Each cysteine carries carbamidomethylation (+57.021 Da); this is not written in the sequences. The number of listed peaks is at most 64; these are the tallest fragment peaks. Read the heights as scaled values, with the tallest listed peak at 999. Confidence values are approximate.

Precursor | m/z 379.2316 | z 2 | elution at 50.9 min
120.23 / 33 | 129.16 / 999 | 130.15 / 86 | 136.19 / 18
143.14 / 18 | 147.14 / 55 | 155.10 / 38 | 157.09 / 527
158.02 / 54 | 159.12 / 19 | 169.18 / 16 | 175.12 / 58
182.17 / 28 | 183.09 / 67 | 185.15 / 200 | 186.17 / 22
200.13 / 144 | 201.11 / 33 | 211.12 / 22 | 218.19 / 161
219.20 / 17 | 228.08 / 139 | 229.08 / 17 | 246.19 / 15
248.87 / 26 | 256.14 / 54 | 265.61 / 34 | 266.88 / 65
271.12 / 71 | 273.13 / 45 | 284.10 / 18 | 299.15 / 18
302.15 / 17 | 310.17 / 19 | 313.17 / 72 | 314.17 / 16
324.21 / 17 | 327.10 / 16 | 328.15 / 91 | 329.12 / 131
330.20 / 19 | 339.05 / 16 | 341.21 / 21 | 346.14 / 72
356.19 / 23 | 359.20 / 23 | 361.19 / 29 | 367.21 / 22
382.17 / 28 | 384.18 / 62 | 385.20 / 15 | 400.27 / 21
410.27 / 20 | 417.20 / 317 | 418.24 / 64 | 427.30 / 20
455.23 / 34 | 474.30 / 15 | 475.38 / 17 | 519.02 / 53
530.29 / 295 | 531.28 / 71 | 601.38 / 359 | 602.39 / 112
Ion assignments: {"y1": 147.14, "y2": 218.19, "y3": 346.14, "y4": 417.20, "y5": 530.29, "y6": 601.38, "b1": 157.09, "b2": 228.08, "b3": 341.21, "y3-H2O": 328.15, "y3-NH3": 329.12, "y4-NH3": 400.27, "a1": 129.16, "a3": 313.17, "a2 or y2-H2O": 200.13, "y4+i": 418.24, "y5+i": 531.28, "y6+i": 602.39}
Match: (carb)-IALAQAK (fairly high)
Modifications: carbamylation on the N-terminus
Chemical formula: C33H60N10O10
Monoisotopic mass: 756.4494 Da
Share of listed intensity explained: 70%
Backbone bonds with an ion: 6 of 6
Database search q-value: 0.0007
Measured neutral mass: 756.449 Da
Residues whose order the peaks leave open: none

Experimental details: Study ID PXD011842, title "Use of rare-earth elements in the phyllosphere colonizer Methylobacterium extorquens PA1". Sample species: Methylorubrum extorquens PA1. The sample: strain: PA1; material: bacterial cells. Proteolysis was carried out with trypsin. How were the spectra acquired? On Orbitrap Fusion, using HCD. Low-resolution MS/MS; allow 0.5 m/z on fragment masses.